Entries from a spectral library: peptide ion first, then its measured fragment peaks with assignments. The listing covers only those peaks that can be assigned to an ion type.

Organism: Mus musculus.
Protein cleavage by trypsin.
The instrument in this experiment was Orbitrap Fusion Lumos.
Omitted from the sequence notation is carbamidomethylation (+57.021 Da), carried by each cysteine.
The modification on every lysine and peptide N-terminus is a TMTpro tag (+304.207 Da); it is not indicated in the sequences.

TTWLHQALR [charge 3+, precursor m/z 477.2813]
```
MZ: 110.072 | h: 999 | id: immonium H
MZ: 112.088 | h: 32 | id: immonium R-NH3
MZ: 158.093 | h: 60 | id: y1-NH3
MZ: 159.092 | h: 511 | id: immonium W
MZ: 175.120 | h: 314 | id: y1
MZ: 200.106 | h: 40 | id: int(QA)
MZ: 251.150 | h: 44 | id: int(LH)
MZ: 266.126 | h: 93 | id: int(HQ)
MZ: 271.177 | h: 51 | id: y2-NH3
MZ: 288.204 | h: 37 | id: y2
MZ: 305.216 | h: 82 | id: whole tag
MZ: 312.685 | h: 112 | id: y5 2+
MZ: 337.163 | h: 55 | id: int(HQA)
MZ: 342.216 | h: 37 | id: y3-NH3
MZ: 359.242 | h: 112 | id: y3
MZ: 406.264 | h: 220 | id: b1
MZ: 469.294 | h: 52 | id: y4-H2O
MZ: 470.278 | h: 90 | id: y4-NH3
MZ: 479.321 | h: 43 | id: a2
MZ: 487.300 | h: 392 | id: y4
MZ: 489.301 | h: 93 | id: b2-H2O
MZ: 507.313 | h: 382 | id: b2
MZ: 607.335 | h: 39 | id: y5-NH3
MZ: 624.360 | h: 501 | id: y5
MZ: 665.395 | h: 160 | id: a3
MZ: 675.384 | h: 46 | id: b3-H2O
MZ: 693.390 | h: 233 | id: b3
MZ: 737.440 | h: 169 | id: y6
MZ: 806.481 | h: 128 | id: b4
MZ: 923.527 | h: 88 | id: y7
MZ: 1024.578 | h: 53 | id: y8
```
How sure: 99%

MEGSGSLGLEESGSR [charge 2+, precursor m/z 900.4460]
```
MZ: 112.087 | h: 289 | id: immonium R-NH3
MZ: 175.120 | h: 730 | id: y1
MZ: 245.128 | h: 249 | id: y2-NH3
MZ: 305.218 | h: 257 | id: whole tag
MZ: 406.207 | h: 845 | id: y4
MZ: 436.255 | h: 468 | id: b1
MZ: 517.240 | h: 266 | id: y5-H2O
MZ: 535.250 | h: 879 | id: y5
MZ: 565.300 | h: 347 | id: b2
MZ: 647.262 | h: 221 | id: y6-NH3
MZ: 853.411 | h: 278 | id: b6
MZ: 1023.522 | h: 413 | id: b8
MZ: 1091.528 | h: 337 | id: y11
MZ: 1235.597 | h: 999 | id: y13
MZ: 1364.623 | h: 404 | id: y14
```
How sure: 99%

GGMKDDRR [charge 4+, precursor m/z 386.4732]
```
MZ: 104.053 | h: 207 | id: immonium M
MZ: 112.088 | h: 171 | id: immonium R-NH3
MZ: 158.095 | h: 57 | id: y1-NH3
MZ: 166.115 | h: 507 | id: y2 2+
MZ: 175.120 | h: 659 | id: y1
MZ: 215.115 | h: 124 | id: y3-NH3 2+
MZ: 223.628 | h: 999 | id: y3 2+
MZ: 305.215 | h: 421 | id: whole tag
MZ: 314.197 | h: 178 | id: y2-NH3
MZ: 331.221 | h: 152 | id: y2
MZ: 334.245 | h: 57 | id: a1
MZ: 362.237 | h: 407 | id: b1
MZ: 419.262 | h: 235 | id: b2
MZ: 429.223 | h: 108 | id: y3-NH3
MZ: 544.250 | h: 99 | id: y4-NH3
MZ: 549.324 | h: 57 | id: b5 2+
MZ: 550.305 | h: 80 | id: b3
```
How sure: 99%